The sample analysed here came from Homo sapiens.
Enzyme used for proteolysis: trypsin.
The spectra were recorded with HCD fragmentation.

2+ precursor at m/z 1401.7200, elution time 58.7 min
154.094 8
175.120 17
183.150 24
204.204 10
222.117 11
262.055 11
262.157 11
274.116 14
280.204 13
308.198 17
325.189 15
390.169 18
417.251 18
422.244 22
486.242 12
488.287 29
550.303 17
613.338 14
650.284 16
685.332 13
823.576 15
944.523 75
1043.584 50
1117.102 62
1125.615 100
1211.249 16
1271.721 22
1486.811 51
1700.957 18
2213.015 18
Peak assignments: 175.120 y_1 | 308.198 internal PPL | 325.189 internal PLN | 390.169 b_3 | 417.251 y_3 | 422.244 internal PPLN | 488.287 y_4 | 550.303 internal PPLNQ | 650.284 b_5 | 944.523 y_8 | 1043.584 y_9 | 1117.102 y_20-NH3^2 | 1125.615 y_20^2 | 1271.721 y_11 | 1486.811 y_13 | 1700.957 y_15
Rank 1: LEM(ox)YPPLNQTLSQEVVNTQLALER
Assignment confidence: 90%
Modified residues: oxidation on M3
Chemical formula: C122H200N32O41S
Monoisotopic mass: 2801.4269 Da
Precursor mass error: -0.5 ppm
Protein match: Centrosomal protein of 76 kDa (CEP76, Q8TAP6)
Location: 250-273
Residues whose order the peaks leave open: L1-M3, P6-Q9, T10-L11, S12-Q13, E14-V15, N17-L20, L22-E23